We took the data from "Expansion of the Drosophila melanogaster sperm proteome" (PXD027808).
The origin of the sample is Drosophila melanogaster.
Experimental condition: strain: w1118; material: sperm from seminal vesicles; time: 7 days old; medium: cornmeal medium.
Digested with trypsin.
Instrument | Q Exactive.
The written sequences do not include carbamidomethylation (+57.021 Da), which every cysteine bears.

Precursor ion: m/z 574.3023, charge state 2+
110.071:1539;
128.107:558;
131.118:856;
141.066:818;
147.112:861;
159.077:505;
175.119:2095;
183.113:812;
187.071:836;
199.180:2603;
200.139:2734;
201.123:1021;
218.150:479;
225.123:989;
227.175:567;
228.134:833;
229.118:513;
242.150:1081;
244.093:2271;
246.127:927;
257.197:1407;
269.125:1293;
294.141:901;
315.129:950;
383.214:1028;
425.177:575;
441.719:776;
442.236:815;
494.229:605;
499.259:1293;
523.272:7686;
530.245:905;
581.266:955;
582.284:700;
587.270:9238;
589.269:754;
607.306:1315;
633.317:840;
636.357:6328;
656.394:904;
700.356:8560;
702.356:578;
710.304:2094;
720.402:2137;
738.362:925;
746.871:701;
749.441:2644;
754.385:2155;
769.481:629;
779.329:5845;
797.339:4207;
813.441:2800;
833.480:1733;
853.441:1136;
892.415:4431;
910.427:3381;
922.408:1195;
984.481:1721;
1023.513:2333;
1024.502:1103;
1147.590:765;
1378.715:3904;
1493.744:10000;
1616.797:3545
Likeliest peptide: ADGALLLM[Oxidation]EAK - 90%
Modifications: oxidation on M8
Molecular formula: C49H86N12O17S
Intensity explained: 13%
Bond coverage: 8 of 10
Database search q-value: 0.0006
From protein: ATP synthase subunit b, mitochondrial (ATPsynB, Q94516)
Location: 150-160
Stretches of unproven order: A1-D2, M8-E9
Assignments:
147.11	y1
159.08	a2
187.07	b2
200.14	y2-H2O
201.12	y2-NH3
218.15	y2
244.09	b3
315.13	b4
494.23	y4
607.31	y5
656.39	y6-CH4SO
720.40	y6
769.48	y7-CH4SO
833.48	y7
Likely co-fragmented peptide: ATDHGVESILIGM[Oxidation]AHR (3+), giving y1 175.12, y3 383.21, b4 425.18, y4 530.25, b6 581.27, y5 587.27, y6 700.36, b8 797.34, y7 813.44, b9 910.43, b10 1023.51